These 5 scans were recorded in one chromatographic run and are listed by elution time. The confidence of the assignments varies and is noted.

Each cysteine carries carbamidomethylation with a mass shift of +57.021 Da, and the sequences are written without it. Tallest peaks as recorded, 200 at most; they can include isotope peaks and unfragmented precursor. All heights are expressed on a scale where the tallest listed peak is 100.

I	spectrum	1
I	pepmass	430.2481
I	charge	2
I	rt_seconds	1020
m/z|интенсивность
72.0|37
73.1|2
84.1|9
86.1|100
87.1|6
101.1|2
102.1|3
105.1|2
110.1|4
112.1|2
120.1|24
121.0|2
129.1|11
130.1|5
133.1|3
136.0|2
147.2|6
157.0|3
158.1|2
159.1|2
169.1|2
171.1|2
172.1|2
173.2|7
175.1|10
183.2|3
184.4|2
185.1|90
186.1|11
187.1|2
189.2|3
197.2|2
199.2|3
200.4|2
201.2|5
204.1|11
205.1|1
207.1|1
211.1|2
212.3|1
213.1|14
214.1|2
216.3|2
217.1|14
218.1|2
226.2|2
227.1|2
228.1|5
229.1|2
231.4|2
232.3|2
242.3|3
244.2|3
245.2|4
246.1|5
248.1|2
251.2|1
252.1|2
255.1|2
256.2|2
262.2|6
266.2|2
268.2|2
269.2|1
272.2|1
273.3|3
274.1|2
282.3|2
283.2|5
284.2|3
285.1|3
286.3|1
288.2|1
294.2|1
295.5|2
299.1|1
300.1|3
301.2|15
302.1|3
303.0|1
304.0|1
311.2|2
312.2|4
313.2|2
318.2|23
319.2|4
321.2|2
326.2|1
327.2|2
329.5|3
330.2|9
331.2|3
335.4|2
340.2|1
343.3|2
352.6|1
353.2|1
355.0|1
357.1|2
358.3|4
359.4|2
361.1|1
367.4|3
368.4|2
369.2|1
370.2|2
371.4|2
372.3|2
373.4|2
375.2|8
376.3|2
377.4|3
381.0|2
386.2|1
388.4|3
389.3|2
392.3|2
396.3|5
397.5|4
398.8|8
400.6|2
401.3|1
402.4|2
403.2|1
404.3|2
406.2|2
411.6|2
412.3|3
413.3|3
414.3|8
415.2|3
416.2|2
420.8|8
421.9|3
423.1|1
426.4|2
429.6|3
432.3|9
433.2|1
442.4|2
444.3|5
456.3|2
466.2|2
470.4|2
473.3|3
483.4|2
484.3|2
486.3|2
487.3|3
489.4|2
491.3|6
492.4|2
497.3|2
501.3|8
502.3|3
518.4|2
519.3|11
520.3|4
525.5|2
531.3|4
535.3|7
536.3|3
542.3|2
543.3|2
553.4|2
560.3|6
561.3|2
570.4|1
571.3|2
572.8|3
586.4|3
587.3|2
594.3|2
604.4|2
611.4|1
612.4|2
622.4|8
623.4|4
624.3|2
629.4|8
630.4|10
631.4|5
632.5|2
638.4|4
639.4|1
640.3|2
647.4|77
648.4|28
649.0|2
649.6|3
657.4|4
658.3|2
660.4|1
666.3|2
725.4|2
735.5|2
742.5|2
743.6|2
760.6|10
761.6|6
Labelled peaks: y(1) at 147.2; y(2) at 204.1; y(3) at 318.2; y(5) at 560.3; y(6) at 647.4; y(7) at 760.6; b(2) at 213.1; y(1)-H2O at 129.1; y(3)-NH3 at 301.2; y(4)-NH3 at 414.3; y(6)-H2O at 629.4; y(6)-NH3 at 630.4; b(6)-H2O at 638.4; a(2) at 185.1; imm(L/I) at 86.1; y(5) M+1 at 561.3; y(6)-NH3 M+1 at 631.4; b(6)-H2O M+1 at 639.4; y(6) M+1 at 648.4; y(7) M+1 at 761.6
Interpretation: VISELNGK
Chance of being right: 90%

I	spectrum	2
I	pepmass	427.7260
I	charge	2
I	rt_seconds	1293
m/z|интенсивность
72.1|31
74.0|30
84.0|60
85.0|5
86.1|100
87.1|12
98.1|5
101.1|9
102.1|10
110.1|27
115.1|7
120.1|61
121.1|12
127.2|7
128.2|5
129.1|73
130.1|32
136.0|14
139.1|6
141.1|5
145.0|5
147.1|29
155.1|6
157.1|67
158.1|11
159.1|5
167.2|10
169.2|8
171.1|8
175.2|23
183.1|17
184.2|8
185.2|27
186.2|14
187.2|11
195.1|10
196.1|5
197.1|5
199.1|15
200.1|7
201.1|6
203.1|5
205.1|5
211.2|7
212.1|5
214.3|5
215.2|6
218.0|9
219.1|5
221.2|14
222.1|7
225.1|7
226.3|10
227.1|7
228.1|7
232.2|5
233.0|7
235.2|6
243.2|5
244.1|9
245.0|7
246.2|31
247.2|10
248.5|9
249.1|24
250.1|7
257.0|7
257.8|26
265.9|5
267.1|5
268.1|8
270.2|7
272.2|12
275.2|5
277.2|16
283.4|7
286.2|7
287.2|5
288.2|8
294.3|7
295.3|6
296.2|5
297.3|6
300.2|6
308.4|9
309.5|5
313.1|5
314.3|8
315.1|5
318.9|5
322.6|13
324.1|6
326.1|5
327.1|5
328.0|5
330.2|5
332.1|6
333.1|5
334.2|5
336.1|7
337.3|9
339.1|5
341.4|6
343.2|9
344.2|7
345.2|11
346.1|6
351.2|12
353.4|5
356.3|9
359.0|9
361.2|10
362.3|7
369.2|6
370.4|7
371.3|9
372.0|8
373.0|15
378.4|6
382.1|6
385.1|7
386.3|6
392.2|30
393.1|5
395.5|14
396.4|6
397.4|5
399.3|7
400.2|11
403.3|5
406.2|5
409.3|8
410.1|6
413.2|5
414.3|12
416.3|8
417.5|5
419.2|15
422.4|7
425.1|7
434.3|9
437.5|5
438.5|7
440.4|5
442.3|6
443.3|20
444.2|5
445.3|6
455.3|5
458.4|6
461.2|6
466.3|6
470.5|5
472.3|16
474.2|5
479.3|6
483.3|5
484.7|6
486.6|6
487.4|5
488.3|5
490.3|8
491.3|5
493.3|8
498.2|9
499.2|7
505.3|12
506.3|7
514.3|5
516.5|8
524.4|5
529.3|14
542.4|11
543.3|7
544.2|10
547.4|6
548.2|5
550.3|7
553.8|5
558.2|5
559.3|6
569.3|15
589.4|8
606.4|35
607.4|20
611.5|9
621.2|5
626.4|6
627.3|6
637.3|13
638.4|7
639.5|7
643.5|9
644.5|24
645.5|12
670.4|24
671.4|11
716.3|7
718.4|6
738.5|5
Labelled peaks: y(1) at 147.1; y(3) at 351.2; y(4) at 498.2; y(5) at 569.3; y(6) at 670.4; b(2) at 185.2; b(3) at 286.2; y(1)-H2O at 129.1; b(2)-H2O at 167.2; a(2) at 157.1; imm(L/I) at 86.1; imm(F) at 120.1; y(6) M+1 at 671.4
Interpretation: AITAM(ox)GFK
Chance of being right: 90%

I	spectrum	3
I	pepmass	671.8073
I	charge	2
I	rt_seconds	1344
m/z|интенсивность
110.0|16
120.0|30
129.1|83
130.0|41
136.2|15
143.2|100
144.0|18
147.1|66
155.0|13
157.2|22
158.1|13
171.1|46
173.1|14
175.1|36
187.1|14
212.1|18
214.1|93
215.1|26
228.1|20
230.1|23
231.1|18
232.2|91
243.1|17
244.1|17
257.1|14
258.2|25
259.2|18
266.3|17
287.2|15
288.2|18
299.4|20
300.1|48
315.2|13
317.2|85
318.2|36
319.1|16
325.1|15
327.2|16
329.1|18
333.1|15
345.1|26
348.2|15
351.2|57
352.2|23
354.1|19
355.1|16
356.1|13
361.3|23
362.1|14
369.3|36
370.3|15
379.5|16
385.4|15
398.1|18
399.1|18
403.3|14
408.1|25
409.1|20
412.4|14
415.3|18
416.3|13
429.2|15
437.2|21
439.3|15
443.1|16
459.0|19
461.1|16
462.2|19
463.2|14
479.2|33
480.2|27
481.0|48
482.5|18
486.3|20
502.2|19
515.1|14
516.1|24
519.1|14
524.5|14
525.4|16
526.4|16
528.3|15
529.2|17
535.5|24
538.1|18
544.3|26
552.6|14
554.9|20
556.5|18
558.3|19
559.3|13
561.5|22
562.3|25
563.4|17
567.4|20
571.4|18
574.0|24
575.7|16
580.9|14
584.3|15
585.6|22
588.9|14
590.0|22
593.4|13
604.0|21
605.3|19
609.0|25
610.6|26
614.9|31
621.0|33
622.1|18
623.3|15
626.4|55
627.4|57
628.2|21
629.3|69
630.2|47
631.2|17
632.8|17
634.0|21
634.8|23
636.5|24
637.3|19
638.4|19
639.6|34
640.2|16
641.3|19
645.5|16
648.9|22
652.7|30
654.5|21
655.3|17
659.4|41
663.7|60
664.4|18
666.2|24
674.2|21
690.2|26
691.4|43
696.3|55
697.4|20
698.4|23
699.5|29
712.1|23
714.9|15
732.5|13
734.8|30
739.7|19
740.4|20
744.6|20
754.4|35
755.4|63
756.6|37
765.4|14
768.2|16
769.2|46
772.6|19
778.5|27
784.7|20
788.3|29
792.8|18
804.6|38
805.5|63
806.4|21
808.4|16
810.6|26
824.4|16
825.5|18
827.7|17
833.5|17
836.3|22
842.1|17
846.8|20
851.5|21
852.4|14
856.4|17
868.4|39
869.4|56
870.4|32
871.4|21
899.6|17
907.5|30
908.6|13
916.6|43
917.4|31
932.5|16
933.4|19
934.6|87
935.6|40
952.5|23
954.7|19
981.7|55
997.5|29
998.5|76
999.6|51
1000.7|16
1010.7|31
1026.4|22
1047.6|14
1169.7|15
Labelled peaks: y(3) at 351.2; y(4) at 479.2; y(5) at 626.4; y(7) at 754.4; y(8) at 868.4; y(9) at 997.5; b(2) at 175.1; b(3) at 232.2; b(4) at 345.1; b(7) at 645.5; y(1)-H2O at 129.1; b(2)-H2O at 157.2; b(3)-H2O at 214.1; b(4)-H2O at 327.2; b(8)-H2O at 698.4; y(1) or a(2) at 147.1; imm(F) at 120.0
Interpretation: SSGIENGAFQGM(ox)K via the M+1 peak
Chance of being right: 90%

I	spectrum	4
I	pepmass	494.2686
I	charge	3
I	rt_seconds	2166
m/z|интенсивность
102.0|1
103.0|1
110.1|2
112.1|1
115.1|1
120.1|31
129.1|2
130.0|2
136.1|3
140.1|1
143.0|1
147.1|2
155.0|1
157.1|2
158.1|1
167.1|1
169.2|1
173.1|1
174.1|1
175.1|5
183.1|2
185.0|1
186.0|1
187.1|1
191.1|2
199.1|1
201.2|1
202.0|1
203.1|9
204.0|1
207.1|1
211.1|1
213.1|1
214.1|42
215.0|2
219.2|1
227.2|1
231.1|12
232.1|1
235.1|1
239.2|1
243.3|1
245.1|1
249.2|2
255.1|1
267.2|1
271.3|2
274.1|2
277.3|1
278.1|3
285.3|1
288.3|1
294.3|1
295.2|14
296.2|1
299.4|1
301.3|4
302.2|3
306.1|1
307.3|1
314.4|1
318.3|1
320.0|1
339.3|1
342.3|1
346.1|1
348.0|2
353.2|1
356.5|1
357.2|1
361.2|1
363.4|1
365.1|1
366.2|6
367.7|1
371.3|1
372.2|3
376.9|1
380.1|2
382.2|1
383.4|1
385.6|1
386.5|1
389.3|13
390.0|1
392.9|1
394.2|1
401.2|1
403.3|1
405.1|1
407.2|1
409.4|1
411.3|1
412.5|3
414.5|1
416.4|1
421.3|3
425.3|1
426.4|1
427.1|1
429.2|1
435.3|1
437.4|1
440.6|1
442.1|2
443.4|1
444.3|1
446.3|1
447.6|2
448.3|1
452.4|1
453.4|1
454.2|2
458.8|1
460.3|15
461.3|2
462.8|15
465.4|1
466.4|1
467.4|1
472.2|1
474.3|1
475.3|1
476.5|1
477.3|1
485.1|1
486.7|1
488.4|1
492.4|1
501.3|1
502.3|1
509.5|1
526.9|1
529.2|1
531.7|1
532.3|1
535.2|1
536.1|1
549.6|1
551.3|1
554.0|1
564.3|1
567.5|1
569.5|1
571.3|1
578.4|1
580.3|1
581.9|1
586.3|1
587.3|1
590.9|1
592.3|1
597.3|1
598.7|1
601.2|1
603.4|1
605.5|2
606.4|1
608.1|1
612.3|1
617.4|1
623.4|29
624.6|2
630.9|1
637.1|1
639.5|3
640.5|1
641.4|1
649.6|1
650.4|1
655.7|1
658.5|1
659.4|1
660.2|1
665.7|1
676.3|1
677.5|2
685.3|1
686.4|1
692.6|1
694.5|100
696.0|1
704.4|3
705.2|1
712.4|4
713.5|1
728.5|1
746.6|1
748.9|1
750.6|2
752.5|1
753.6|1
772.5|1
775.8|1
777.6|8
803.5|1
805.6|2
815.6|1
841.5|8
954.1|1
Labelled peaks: no assignments
Interpretation: unassigned

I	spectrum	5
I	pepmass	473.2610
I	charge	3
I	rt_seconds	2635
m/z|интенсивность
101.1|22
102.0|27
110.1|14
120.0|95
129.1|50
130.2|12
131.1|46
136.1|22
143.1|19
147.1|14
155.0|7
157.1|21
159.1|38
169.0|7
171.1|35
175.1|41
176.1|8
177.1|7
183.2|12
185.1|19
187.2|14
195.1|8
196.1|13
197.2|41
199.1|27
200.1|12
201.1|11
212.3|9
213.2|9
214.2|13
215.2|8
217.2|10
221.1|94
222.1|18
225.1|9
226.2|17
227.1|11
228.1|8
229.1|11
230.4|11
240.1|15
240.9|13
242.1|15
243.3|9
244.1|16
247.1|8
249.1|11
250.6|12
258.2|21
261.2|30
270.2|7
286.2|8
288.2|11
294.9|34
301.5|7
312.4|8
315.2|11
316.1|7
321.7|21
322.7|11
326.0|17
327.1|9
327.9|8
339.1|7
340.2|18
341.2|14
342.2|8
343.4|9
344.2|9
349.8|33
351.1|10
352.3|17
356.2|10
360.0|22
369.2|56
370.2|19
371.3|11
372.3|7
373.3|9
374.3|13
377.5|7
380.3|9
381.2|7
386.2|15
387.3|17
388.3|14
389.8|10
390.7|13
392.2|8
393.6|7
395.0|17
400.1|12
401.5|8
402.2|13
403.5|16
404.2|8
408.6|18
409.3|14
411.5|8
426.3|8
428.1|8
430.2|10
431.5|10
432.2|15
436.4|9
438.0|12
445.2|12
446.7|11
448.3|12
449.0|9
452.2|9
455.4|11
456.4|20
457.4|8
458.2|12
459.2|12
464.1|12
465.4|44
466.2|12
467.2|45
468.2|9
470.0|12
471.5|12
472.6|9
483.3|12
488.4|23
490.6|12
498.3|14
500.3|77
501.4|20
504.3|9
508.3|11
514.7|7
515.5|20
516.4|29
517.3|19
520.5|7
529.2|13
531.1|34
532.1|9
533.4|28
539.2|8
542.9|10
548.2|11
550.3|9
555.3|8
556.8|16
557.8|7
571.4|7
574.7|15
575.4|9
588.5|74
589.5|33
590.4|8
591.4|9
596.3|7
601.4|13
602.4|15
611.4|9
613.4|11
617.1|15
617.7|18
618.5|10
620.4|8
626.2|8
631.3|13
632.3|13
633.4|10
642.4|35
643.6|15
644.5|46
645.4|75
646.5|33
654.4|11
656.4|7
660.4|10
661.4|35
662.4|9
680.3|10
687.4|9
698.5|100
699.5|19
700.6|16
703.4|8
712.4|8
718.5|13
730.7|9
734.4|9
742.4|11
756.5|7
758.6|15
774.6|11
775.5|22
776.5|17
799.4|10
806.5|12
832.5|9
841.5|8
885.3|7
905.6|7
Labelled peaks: y(1) at 175.1; y(4) at 488.4; y(6) at 718.5; y(9)²⁺ at 531.1; y(11)²⁺ at 645.4; b(2) at 242.1; y(5)-H2O at 571.4; b(3)-H2O at 339.1
Interpretation: QIDSQKETLLSR
Chance of being right: 30%

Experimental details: Proteins were proteolysed with trypsin. Instrument = Orbitrap Eclipse. MS2 resolution: low (0.5 m/z tolerance).